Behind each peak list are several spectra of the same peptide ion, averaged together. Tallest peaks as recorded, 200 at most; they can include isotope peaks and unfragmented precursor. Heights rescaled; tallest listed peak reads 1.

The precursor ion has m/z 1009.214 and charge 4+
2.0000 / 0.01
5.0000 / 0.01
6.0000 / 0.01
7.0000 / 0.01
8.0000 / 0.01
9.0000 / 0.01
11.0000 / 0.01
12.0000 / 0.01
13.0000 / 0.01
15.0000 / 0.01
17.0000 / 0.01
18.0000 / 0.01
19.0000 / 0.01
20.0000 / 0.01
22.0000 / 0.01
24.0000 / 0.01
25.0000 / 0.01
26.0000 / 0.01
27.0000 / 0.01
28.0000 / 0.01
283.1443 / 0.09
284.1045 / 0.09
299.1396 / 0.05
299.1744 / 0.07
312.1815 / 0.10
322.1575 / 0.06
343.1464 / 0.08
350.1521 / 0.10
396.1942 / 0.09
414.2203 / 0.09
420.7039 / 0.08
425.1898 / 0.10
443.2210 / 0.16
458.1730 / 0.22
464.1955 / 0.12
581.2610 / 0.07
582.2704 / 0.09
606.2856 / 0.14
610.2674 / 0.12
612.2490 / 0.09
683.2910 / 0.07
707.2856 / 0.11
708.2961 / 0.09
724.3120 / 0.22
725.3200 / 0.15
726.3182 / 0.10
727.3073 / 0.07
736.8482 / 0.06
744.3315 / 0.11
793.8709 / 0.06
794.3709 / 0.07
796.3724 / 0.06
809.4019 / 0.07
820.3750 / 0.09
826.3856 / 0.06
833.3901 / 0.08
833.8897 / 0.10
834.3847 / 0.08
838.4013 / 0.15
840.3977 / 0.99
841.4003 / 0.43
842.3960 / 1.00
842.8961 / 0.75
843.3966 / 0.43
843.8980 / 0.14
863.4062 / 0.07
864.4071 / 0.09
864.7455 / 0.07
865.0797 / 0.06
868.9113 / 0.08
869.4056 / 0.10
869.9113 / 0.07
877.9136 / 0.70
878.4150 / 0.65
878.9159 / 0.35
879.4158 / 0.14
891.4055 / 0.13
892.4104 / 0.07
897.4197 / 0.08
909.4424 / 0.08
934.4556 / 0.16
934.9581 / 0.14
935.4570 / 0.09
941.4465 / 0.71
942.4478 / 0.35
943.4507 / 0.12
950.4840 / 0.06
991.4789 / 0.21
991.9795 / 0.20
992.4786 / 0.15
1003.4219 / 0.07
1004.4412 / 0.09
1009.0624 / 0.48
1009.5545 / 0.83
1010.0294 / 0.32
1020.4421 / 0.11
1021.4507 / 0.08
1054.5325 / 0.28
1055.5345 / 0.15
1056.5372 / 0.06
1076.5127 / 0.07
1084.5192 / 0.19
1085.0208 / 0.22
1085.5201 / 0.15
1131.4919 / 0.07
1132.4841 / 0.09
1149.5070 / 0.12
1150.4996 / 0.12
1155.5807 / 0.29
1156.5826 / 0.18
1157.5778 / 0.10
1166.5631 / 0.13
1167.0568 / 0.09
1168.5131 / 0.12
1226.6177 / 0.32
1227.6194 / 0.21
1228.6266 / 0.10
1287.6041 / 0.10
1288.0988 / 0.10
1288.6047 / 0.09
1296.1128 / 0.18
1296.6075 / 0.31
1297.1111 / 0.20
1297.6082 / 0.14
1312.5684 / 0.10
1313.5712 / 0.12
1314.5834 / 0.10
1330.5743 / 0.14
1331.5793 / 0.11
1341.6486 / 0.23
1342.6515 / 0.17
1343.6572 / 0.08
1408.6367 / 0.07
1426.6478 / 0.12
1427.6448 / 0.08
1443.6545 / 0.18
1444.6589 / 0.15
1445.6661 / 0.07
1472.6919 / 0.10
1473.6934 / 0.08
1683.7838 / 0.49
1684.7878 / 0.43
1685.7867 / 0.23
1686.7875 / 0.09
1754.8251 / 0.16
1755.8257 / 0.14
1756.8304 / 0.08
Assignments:
312.1815 → y2+
443.2210 → y3+
606.2856 → y4+
840.3977 → y6+
420.7039 → y6++
941.4465 → y7+
1054.5325 → y8+
1155.5807 → y9+
1226.6177 → y10+
1341.6486 → y11+
1472.6919 → y12+
736.8482 → y12++
793.8709 → y13++
1683.7838 → y14+
842.3960 → y14++
1754.8251 → y15+
877.9136 → y15++
934.4556 → y16++
991.4789 → y17++
1084.5192 → y18++
1296.1128 → y21++
864.4071 → y21+++
581.2610 → b5+
744.3315 → b6+
1020.4421 → b8+
1330.5743 → b10+
1443.6545 → b11+
833.3901 → y14-H2O++
833.8897 → y14-NH3++
868.9113 → y15-H2O++
869.4056 → y15-NH3++
1287.6041 → y21-NH3++
1003.4219 → b8-NH3+
1149.5070 → b9-H2O+
1312.5684 → b10-H2O+
283.1443 → internal APN
299.1744 → internal NIA
322.1575 → internal YW-CO
343.1464 → internal PNM
350.1521 → internal YW
414.2203 → internal WNI
425.1898 → internal NYF
458.1730 → internal PNMD
464.1955 → internal YWN
610.2674 → internal PYYW
724.3120 → internal PYYWN
725.3200 → internal PYYWN isotope
726.3182 → internal PYYWN 2nd isotope
794.3709 → y13++ isotope
834.3847 → y14-NH3++ isotope
841.4003 → y6+ isotope
842.8961 → y14++ isotope
843.3966 → y14++ 2nd isotope
843.8980 → y14++ 3rd isotope
864.7455 → y21+++ isotope
865.0797 → y21+++ 2nd isotope
869.9113 → y15-NH3++ isotope
878.4150 → y15++ isotope
878.9159 → y15++ 2nd isotope
879.4158 → y15++ 3rd isotope
934.9581 → y16++ isotope
935.4570 → y16++ 2nd isotope
942.4478 → y7+ isotope
943.4507 → y7+ 2nd isotope
991.9795 → y17++ isotope
992.4786 → y17++ 2nd isotope
1004.4412 → b8-NH3+ isotope
1021.4507 → b8+ isotope
1055.5345 → y8+ isotope
1056.5372 → y8+ 2nd isotope
1085.0208 → y18++ isotope
1085.5201 → y18++ 2nd isotope
1150.4996 → b9-H2O+ isotope
1156.5826 → y9+ isotope
1157.5778 → y9+ 2nd isotope
1227.6194 → y10+ isotope
1228.6266 → y10+ 2nd isotope
1288.0988 → y21-NH3++ isotope
1288.6047 → y21-NH3++ 2nd isotope
1296.6075 → y21++ isotope
1297.1111 → y21++ 2nd isotope
1297.6082 → y21++ 3rd isotope
1313.5712 → b10-H2O+ isotope
1314.5834 → b10-H2O+ 2nd isotope
1331.5793 → b10+ isotope
1342.6515 → y11+ isotope
1343.6572 → y11+ 2nd isotope
1444.6589 → b11+ isotope
1445.6661 → b11+ 2nd isotope
1473.6934 → y12+ isotope
1684.7878 → y14+ isotope
1685.7867 → y14+ 2nd isotope
1686.7875 → y14+ 3rd isotope
1755.8257 → y15+ isotope
1756.8304 → y15+ 2nd isotope
Rank 1: YTTTNYFEFYLPYYWNIAPNMDATITPHYMHR
Posterior probability: 0.99
Not ruled out: none
Modified residues: none | Elemental formula: C191H257N43O51S2 | Theoretical neutral mass: 4032.8280 Da | Explained intensity: 81% | Bonds covered: 21 of 31 | Source protein: LPS-assembly protein LptD (lptD, P31554)

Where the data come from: Source species: Escherichia coli. The method of fragmentation was HCD.